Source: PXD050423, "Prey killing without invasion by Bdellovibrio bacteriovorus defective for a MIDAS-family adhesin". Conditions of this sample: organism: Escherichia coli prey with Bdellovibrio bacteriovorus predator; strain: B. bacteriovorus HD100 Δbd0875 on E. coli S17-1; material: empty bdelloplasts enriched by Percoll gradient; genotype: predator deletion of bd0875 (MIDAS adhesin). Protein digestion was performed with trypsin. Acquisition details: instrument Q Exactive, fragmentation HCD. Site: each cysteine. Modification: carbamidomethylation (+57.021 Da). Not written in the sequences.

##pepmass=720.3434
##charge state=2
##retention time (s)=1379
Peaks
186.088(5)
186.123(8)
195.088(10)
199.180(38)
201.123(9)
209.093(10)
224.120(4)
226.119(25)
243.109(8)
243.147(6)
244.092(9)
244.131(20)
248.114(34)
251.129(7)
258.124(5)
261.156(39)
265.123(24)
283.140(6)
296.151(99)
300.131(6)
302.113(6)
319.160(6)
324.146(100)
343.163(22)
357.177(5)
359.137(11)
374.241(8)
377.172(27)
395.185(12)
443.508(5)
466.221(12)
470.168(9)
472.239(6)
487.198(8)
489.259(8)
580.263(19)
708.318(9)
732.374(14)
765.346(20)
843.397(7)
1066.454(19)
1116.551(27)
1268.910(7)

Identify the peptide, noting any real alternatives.
HWAANQGWDLNK, 99%

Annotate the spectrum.
ion	m/z
b2	324.146
a2	296.151
y2	261.156
b3-H2O	377.172
y10	1116.551
internal DLN	343.163
y2-NH3	244.131
b7	765.346
b9	1066.454
b5	580.263
y6	732.374
b3	395.185
b4	466.221
internal GWD	359.137
b6	708.318
internal NQ	243.109
internal QGWD	487.198
y3	374.241
y7-NH3	843.397
internal NQG	300.131
y4-NH3	472.239
internal WD	302.113
y2-H2O	243.147
internal WA	258.124
internal AN	186.088

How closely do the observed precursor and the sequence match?
From the calculated m/z, 720.3444, an error of -1.4 ppm follows.

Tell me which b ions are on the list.
b2, b3, b4, b5, b6, b7 and b9.